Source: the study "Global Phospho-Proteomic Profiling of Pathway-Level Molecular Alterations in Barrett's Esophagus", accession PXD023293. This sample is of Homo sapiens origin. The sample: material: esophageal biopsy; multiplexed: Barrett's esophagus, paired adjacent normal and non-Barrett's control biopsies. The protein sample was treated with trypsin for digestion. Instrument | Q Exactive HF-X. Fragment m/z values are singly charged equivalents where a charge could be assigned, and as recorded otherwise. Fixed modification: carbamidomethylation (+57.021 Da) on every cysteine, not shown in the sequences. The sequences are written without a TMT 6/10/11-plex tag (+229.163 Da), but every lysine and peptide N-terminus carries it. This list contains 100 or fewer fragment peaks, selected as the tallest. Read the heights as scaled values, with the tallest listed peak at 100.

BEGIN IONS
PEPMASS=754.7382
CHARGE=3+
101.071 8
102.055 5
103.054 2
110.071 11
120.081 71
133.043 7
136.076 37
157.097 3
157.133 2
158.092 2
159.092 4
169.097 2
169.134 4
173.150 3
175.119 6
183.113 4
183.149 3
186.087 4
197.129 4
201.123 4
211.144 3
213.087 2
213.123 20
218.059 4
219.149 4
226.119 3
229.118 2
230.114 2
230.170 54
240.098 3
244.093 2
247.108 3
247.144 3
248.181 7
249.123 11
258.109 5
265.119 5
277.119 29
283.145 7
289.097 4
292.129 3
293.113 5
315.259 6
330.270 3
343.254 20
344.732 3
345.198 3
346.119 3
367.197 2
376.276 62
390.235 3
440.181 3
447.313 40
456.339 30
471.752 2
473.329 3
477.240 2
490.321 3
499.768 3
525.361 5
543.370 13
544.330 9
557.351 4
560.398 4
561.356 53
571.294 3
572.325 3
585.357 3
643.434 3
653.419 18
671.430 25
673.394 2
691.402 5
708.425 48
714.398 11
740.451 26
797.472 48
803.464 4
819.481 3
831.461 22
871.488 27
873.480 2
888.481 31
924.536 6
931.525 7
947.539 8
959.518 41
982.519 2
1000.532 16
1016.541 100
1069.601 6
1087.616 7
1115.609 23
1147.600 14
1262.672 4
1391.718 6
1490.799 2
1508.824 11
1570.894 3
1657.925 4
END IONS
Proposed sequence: ILSQCGAGVFEYFNAK [firm]
Chemical formula: C98[13C]8H162N22[15N]2O28S
Theoretical neutral mass: 2261.1920 Da
Precursor mass error: +0.3 ppm
Bond coverage: 15 of 15
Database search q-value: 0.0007
Protein: Protein mono-ADP-ribosyltransferase PARP4 (PARP4, Q9UKK3)
Protein positions: 1015-1030
Organism: Homo sapiens
Measured neutral mass: 2261.193 Da
Peak assignments: [(376.28, "y(1) +K"), (447.31, "y(2) +A"), (561.36, "y(3) +N"), (708.43, "y(4) +F"), (871.49, "y(5) +Y"), (1000.53, "y(6) +E"), (1147.60, "y(7) +F"), (343.25, "b(1) +I"), (456.34, "b(2) +L"), (543.37, "b(3) +S"), (671.43, "b(4) +Q"), (831.46, "b(5) +C"), (888.48, "b(6) +G"), (959.52, "b(7) +A"), (1016.54, "b(8) +G"), (1115.61, "b(9) +V"), (1262.67, "b(10) +F"), (1391.72, "b(11) +E"), (544.33, "y(3)-NH3"), (691.40, "y(4)-NH3"), (982.52, "y(6)-H2O"), (525.36, "b(3)-H2O"), (653.42, "b(4)-H2O"), (315.26, "a(1)"), (643.43, "a(4)"), (803.46, "a(5)"), (931.53, "a(7)"), (1087.62, "a(9)"), (157.10, "internal GV"), (158.09, "internal NA-CO"), (183.11, "internal LS-H2O"), (186.09, "internal NA"), (201.12, "internal LS"), (218.06, "internal CG"), (219.15, "internal VF-CO"), (247.14, "internal VF"), (249.12, "internal FE-CO"), (265.12, "internal EY-CO"), (277.12, "internal FE"), (289.10, "internal QC"), (293.11, "internal EY"), (346.12, "internal QCG"), (440.18, "internal FEY"), (101.07, "imm Q"), (102.06, "imm E"), (120.08, "imm F"), (133.04, "imm C(cam)"), (136.08, "imm Y"), (230.17, "cleaved tag")]